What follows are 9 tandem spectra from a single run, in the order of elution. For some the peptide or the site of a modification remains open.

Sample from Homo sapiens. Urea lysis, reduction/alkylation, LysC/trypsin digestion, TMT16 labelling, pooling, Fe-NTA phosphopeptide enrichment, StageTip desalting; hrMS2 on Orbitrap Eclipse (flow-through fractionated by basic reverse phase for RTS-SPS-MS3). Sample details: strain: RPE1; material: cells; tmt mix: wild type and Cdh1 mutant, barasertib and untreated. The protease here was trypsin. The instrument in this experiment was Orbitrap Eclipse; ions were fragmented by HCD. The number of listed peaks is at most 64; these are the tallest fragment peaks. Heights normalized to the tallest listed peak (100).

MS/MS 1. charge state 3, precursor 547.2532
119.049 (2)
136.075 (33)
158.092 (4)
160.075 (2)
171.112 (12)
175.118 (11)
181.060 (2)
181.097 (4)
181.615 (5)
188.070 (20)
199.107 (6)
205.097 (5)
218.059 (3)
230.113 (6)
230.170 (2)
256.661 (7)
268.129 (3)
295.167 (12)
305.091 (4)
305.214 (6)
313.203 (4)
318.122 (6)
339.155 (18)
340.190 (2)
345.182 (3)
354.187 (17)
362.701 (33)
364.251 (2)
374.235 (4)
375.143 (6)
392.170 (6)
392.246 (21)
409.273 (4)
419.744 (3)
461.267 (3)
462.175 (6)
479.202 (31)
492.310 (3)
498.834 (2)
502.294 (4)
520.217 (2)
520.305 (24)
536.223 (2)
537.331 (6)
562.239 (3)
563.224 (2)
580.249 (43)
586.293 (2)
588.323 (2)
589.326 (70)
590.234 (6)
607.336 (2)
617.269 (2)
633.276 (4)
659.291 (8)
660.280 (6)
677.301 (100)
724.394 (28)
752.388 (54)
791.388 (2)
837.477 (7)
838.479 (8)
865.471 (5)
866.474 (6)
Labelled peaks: {"175.12": "y1", "392.17": "y3", "479.20": "y4", "580.25": "y5", "677.30": "y6", "339.16": "y6++", "392.25": "b1", "520.31": "b2", "158.09": "y1-NH3", "318.12": "y2-NH3", "375.14": "y3-NH3", "462.18": "y4-NH3", "562.24": "y5-H2O", "563.22": "y5-NH3", "659.29": "y6-H2O", "660.28": "y6-NH3", "502.29": "b2-H2O", "589.33": "b3-H3PO4", "752.39": "b4-H3PO4", "865.47": "b5-H3PO4", "364.25": "a1", "492.31": "a2", "171.11": "PT-CO internal", "181.10": "PT-H2O internal", "199.11": "PT internal", "218.06": "GC(+57.02) internal", "305.09": "SGC(+57.02) internal", "136.08": "imm(Y)", "305.21": "whole tag"}
Best candidate: (+304.21)-SQS(+79.97)YIPTSGC(+57.02)R
Confidence: 0.99
Chemical formula: C59[13C]7H108N17[15N]2O25PS
Calculated mass: 1638.7398 Da

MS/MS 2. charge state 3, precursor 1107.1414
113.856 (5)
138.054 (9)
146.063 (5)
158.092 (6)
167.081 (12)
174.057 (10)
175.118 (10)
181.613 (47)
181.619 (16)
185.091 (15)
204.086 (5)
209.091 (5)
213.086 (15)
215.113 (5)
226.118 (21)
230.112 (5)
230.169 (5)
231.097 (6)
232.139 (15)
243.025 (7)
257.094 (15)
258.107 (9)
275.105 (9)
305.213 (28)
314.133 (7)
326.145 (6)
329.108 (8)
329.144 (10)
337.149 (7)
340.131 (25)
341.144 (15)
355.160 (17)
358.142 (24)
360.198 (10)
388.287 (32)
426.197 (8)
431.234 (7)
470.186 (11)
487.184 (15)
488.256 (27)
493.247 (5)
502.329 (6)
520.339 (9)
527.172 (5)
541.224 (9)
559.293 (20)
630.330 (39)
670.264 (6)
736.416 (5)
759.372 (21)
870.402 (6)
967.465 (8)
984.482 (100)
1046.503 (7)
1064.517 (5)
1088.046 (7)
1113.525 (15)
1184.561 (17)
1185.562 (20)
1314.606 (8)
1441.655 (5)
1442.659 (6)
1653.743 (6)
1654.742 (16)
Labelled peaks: {"175.12": "y1", "232.14": "y2", "360.20": "y3", "431.23": "y4", "488.26": "y5", "559.29": "y6", "630.33": "y7", "759.37": "y8", "984.48": "y10", "1113.53": "y11", "1184.56": "y12", "1441.66": "y14", "1653.74": "y16", "174.06": "b1", "275.11": "b2", "158.09": "y1-NH3", "215.11": "y2-NH3", "870.40": "y9-NH3", "967.47": "y10-NH3", "257.09": "b2-H2O", "358.14": "b3-H2O", "487.18": "b4-H2O", "146.06": "a1", "185.09": "PD-CO internal", "213.09": "PD internal", "226.12": "PQ internal", "230.11": "QE-CO internal", "231.10": "TE internal", "258.11": "QE internal", "329.14": "QEA internal", "337.15": "EPQ-H2O internal", "341.14": "PDQ internal", "355.16": "EPQ internal", "426.20": "AEPQ internal", "470.19": "PDQE internal", "502.33": "SK(+304.21)-H2O internal", "520.34": "SK(+304.21) internal", "541.22": "PDQEA internal", "670.26": "PDQEAE internal", "305.21": "whole tag", "1185.56": "y12 isotope", "1442.66": "y14 isotope"}
Best candidate: (+42.01)-MTTESGSDS(+79.97)ESK(+304.21)PDQEAEPQEAAGAQGR
Confidence: 0.25
Runners-up: (+42.01)-MTTESGS(+79.97)DSESK(+304.21)PDQEAEPQEAAGAQGR, probability 0.25; (+42.01)-MTTESGSDSES(+79.97)K(+304.21)PDQEAEPQEAAGAQGR, probability 0.20; (+42.01)-MTT(+79.97)ESGSDSESK(+304.21)PDQEAEPQEAAGAQGR, probability 0.15
These differ only in where the modification sits.

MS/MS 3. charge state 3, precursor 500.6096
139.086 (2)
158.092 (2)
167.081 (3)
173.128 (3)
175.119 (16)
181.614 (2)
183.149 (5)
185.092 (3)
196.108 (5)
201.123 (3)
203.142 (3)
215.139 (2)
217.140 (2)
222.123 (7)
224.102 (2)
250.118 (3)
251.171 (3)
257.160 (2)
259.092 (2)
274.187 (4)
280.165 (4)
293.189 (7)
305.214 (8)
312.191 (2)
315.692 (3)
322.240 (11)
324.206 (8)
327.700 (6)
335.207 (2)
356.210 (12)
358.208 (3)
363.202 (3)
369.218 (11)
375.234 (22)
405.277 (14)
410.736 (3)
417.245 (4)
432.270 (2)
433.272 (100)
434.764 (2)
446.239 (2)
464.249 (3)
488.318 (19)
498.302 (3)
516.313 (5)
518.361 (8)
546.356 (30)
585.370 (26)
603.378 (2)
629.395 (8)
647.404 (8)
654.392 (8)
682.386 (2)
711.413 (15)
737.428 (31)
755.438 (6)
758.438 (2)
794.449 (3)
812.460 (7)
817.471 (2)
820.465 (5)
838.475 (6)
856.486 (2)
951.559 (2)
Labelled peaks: {"175.12": "y1", "274.19": "y2", "375.23": "y3", "488.32": "y4", "585.37": "y5", "293.19": "y5++", "433.27": "b1", "546.36": "b2", "647.40": "b3", "158.09": "y1-NH3", "257.16": "y2-NH3", "358.21": "y3-NH3", "654.39": "y6-H3PO4", "327.70": "y6-H3PO4++", "755.44": "y7-H3PO4", "856.49": "y8-H3PO4", "629.40": "b3-H2O", "817.47": "b5-H3PO4", "405.28": "a1", "518.36": "a2", "173.13": "TV-CO internal", "201.12": "TV internal", "215.14": "IT internal", "312.19": "PIT internal", "305.21": "whole tag"}
Best candidate: (+304.21)-QITTS(+79.97)PITVR
Confidence: 0.98
Chemical formula: C56[13C]7H112N15[15N]2O22P
Calculated mass: 1498.8081 Da

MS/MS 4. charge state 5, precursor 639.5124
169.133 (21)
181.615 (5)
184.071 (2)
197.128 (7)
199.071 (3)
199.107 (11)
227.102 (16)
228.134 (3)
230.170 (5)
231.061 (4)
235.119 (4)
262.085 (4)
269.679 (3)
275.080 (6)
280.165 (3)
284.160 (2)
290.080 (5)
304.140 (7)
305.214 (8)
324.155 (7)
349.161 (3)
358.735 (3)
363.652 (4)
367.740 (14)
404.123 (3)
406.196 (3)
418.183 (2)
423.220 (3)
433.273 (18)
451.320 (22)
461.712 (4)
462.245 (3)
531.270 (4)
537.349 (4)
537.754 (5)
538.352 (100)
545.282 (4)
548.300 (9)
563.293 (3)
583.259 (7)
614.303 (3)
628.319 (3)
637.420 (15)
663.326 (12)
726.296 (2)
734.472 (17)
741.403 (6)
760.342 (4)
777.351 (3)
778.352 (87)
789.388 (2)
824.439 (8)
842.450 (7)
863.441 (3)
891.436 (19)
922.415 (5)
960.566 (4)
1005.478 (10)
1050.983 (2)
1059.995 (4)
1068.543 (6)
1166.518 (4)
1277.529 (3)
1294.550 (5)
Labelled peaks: {"451.32": "y1", "538.35": "y2", "269.68": "y2++", "637.42": "y3", "734.47": "y4", "367.74": "y4++", "960.57": "y6", "433.27": "b1", "548.30": "b2", "663.33": "b3", "778.35": "b4", "891.44": "b5", "1005.48": "b6", "1294.55": "b8", "358.74": "y4-H2O++", "531.27": "b2-NH3", "760.34": "b4-H2O", "1277.53": "b8-NH3", "863.44": "a5", "169.13": "PV-CO internal", "197.13": "PV internal", "199.11": "TP internal", "227.10": "EP internal", "228.13": "LN internal", "231.06": "DD internal", "235.12": "PH internal", "262.09": "C(+57.02)E-CO internal", "275.08": "NC(+57.02) internal", "284.16": "PVS internal", "290.08": "C(+57.02)E internal", "324.16": "PEP internal", "349.16": "PHN internal", "404.12": "NC(+57.02)E internal", "423.22": "PEPV internal", "462.25": "PHNI internal", "563.29": "PHNIT internal", "726.30": "PLS(+79.97)PHN internal", "305.21": "whole tag"}
Best candidate: (+304.21)-QDDDLNC(+57.02)EPLS(+79.97)PHNITPEPVSK(+304.21)
Confidence: 0.60
Runners-up: (+304.21)-QDDDLNC(+57.02)EPLSPHNIT(+79.97)PEPVSK(+304.21), probability 0.40
These differ only in where the modification sits.

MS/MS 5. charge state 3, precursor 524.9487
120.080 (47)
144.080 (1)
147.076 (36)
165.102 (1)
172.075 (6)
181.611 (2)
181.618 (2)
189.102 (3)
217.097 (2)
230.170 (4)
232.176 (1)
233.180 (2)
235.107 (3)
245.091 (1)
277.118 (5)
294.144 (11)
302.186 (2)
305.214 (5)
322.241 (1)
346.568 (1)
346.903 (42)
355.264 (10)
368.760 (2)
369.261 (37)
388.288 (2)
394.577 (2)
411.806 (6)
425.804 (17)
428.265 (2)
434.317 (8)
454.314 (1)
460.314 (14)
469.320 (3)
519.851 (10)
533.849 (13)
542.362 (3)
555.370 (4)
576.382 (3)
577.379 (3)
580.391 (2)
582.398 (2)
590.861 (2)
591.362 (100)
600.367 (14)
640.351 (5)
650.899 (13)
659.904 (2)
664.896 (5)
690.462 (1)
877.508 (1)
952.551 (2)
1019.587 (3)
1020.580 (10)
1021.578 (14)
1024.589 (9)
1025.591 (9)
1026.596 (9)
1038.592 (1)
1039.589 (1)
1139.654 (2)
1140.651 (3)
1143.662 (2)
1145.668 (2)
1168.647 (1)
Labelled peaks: {"147.08": "y1", "294.14": "y2", "369.26": "b1++", "425.80": "b2++", "640.35": "b5++", "277.12": "y2-NH3", "460.31": "b3-H3PO4++", "533.85": "b4-H3PO4++", "591.36": "b5-H3PO4++", "664.90": "b6-H3PO4++", "120.08": "imm(F)", "305.21": "whole tag"}
Best candidate: (+304.21)-K(+304.21)LS(+79.97)FDFQ
Confidence: 0.99
Chemical formula: C58[13C]14H112N11[15N]4O21P
Calculated mass: 1571.8246 Da

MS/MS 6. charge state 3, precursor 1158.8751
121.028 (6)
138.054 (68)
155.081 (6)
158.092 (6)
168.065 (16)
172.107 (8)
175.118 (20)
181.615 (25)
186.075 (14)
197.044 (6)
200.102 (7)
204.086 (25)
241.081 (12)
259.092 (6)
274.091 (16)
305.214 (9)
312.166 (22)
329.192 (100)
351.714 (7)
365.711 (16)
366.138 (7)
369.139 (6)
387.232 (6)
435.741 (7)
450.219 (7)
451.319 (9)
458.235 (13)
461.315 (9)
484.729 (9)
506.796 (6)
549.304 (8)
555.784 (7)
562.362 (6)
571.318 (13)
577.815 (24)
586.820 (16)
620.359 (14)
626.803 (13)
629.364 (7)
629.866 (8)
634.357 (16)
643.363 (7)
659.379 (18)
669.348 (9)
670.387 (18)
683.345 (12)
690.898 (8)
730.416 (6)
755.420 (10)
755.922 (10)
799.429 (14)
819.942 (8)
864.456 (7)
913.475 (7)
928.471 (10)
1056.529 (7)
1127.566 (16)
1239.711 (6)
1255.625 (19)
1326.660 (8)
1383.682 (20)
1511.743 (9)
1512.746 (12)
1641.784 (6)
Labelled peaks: {"175.12": "y1", "329.19": "y3", "458.24": "y4", "571.32": "y5", "670.39": "y6", "799.43": "y7", "928.47": "y8", "1056.53": "y9", "1127.57": "y10", "1255.63": "y12", "1326.66": "y13", "1383.68": "y14", "1511.74": "y16", "461.32": "b1", "450.22": "b5++", "158.09": "y1-NH3", "312.17": "y3-NH3", "659.38": "b3-H3PO4", "730.42": "b4-H3PO4", "365.71": "b4-H3PO4++", "484.73": "b6-H3PO4++", "626.80": "b10-H3PO4++", "683.35": "b11-H3PO4++", "562.36": "a2", "155.08": "PG internal", "172.11": "AQ-CO internal", "200.10": "AQ internal", "241.08": "EE-H2O internal", "259.09": "EE internal", "305.21": "whole tag", "1512.75": "y16 isotope"}
Best candidate: (+304.21)-RES(+79.97)AAS(+79.97)GLGGLLEEEGAGAGAAQEEVLEPGR
Confidence: 0.99
Chemical formula: C132[13C]7H231N39[15N]2O58P2
Calculated mass: 3473.6037 Da

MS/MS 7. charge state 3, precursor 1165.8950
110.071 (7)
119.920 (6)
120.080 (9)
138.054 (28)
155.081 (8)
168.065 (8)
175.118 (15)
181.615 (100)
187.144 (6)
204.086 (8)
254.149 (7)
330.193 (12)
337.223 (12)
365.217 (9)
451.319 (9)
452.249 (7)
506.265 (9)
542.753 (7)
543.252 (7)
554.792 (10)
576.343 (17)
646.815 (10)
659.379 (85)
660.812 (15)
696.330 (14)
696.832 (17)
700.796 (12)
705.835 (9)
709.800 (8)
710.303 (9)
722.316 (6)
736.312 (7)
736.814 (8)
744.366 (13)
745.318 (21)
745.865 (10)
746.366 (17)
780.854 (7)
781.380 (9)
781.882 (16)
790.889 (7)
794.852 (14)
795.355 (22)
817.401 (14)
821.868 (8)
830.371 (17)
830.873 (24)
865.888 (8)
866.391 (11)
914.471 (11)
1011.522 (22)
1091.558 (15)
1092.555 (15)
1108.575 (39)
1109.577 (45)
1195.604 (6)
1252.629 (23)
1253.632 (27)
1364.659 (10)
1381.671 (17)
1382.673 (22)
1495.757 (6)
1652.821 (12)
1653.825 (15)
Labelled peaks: {"175.12": "y1", "744.37": "y6", "914.47": "y8", "1011.52": "y9", "506.27": "y9++", "1108.58": "y10", "554.79": "y10++", "1195.60": "y11", "1252.63": "y12", "1381.67": "y13", "1652.82": "y16", "576.34": "b2", "542.75": "b6++", "709.80": "b9++", "745.32": "b10++", "794.85": "b11++", "830.37": "b12++", "865.89": "b13++", "1091.56": "y10-NH3", "659.38": "b3-H3PO4", "330.19": "b3-H3PO4++", "660.81": "b9-H3PO4++", "700.80": "b9-H2O++", "696.33": "b10-H3PO4++", "736.31": "b10-H2O++", "745.87": "b11-H3PO4++", "781.38": "b12-H3PO4++", "155.08": "PG internal", "365.22": "PPGI internal", "452.25": "PPGIS internal", "120.08": "imm(F)", "543.25": "b6++ isotope", "696.83": "b10-H3PO4++ isotope", "710.30": "b9++ isotope", "736.81": "b10-H2O++ isotope", "746.37": "b11-H3PO4++ isotope", "781.88": "b12-H3PO4++ isotope", "795.36": "b11++ isotope", "830.87": "b12++ isotope", "866.39": "b13++ isotope", "1092.56": "y10-NH3 isotope", "1109.58": "y10 isotope", "1253.63": "y12 isotope", "1382.67": "y13 isotope", "1653.83": "y16 isotope"}
Best candidate: (+304.21)-RDT(+79.97)PTESSC(+57.02)AVAAIGTLEGSPPGISTSFFR
Confidence: 0.95
Chemical formula: C141[13C]7H237N38[15N]2O53PS
Calculated mass: 3494.6714 Da

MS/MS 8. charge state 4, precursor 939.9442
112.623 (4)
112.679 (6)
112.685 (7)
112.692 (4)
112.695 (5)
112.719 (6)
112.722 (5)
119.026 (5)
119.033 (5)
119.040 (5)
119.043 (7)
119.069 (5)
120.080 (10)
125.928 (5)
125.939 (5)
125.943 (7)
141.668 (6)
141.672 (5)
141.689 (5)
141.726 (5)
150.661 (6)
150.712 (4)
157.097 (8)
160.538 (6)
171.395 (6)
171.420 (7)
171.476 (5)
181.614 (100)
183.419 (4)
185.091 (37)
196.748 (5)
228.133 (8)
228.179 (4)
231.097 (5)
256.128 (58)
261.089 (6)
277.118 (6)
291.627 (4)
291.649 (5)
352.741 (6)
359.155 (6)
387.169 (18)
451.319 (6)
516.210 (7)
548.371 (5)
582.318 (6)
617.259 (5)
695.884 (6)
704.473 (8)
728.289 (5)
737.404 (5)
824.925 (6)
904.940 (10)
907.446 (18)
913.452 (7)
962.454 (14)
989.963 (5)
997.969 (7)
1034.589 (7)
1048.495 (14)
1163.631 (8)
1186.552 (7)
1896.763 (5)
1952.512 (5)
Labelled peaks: {"451.32": "y1", "548.37": "y2", "704.47": "y3", "352.74": "y3++", "1034.59": "y6", "1163.63": "y7", "582.32": "y7++", "695.88": "y9++", "824.93": "y11++", "904.94": "y12++", "962.45": "y13++", "997.97": "y14++", "1048.50": "y15++", "1186.55": "y17++", "185.09": "b2", "256.13": "b3", "387.17": "b4", "516.21": "b5", "617.26": "b6", "728.29": "b7-H2O", "157.10": "a2", "228.13": "a3", "231.10": "ET internal", "261.09": "ME internal", "277.12": "FE internal", "359.16": "TEQ internal", "120.08": "imm(F)"}
Best candidate: (+42.01)-AAAMETEQLGVEIFETADC(+57.02)EENIESQDRPK(+304.21)
Confidence: 0.99
Chemical formula: C151[13C]7H251N39[15N]2O60S2
Calculated mass: 3755.7467 Da

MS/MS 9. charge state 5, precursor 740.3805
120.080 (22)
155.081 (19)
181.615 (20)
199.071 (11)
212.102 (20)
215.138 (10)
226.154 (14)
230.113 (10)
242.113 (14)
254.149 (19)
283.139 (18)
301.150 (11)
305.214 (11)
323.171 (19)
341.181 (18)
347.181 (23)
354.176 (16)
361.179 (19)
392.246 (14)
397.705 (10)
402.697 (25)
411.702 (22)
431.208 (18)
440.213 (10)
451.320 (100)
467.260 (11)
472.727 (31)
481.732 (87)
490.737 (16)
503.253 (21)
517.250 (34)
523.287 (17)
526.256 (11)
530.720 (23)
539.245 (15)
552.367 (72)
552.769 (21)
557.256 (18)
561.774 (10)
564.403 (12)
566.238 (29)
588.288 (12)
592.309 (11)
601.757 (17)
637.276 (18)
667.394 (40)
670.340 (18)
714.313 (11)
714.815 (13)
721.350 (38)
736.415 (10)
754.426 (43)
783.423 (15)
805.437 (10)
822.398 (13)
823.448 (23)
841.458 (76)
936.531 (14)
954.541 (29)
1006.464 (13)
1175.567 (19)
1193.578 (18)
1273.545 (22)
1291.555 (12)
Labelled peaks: {"451.32": "y1", "552.37": "y2", "667.39": "y3", "754.43": "y4", "841.46": "y5", "954.54": "y6", "392.25": "b1", "523.29": "b2", "1291.56": "b10", "736.42": "y4-H2O", "823.45": "y5-H2O", "936.53": "y6-H2O", "592.31": "b3-H3PO4", "721.35": "b4-H3PO4", "822.40": "b5-H3PO4", "1193.58": "b10-H3PO4", "1273.55": "b10-H2O", "212.10": "GTA-H2O internal", "230.11": "GTA internal", "254.15": "PGV internal", "283.14": "AQT-H2O internal", "301.15": "AQT internal", "341.18": "PGVS internal", "557.26": "PGVSSE internal", "305.21": "whole tag"}
Best candidate: (+304.21)-SMS(+79.97)ETGTAAAPGVSSELLSVAAQTLLSSDTK(+304.21)
Confidence: 0.85
Chemical formula: C141[13C]14H264N35[15N]4O59PS
Calculated mass: 3696.8666 Da